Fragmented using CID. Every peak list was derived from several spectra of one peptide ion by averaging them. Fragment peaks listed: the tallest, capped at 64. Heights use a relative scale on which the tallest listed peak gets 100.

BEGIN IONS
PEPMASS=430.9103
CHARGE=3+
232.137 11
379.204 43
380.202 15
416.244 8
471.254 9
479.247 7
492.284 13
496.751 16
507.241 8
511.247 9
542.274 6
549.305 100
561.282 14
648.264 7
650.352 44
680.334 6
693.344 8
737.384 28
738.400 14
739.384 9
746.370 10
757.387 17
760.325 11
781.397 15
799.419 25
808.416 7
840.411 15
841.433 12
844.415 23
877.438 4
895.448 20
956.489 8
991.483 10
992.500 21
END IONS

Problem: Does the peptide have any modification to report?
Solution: No modifications to list.

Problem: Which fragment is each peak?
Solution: 232.137 y2 +GR; 379.204 y3 +F; 492.284 y4 +L; 549.305 y5 +G; 650.352 y6 +T; 737.384 y7 +S; 808.416 y8 +A; 895.448 y9 +S; 992.500 y10 +P; 496.751 y10^2; 799.419 b9; 877.438 y9-18; 380.202 y3 iso1; 738.400 y7 iso1

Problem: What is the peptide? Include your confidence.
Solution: IGKPSASTGLFGR
Match confidence: 99%

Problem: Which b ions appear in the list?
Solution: b9.

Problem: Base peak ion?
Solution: The ion y5 accounts for m/z 549.305: the last 5 residues (GLFGR), charge 1+.

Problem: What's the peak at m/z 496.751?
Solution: The peak at m/z 496.751 is y10^2: the last 10 residues (PSASTGLFGR), charge 2+.

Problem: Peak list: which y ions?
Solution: y2, y3, y4, y5, y6, y7, y8, y9 and y10.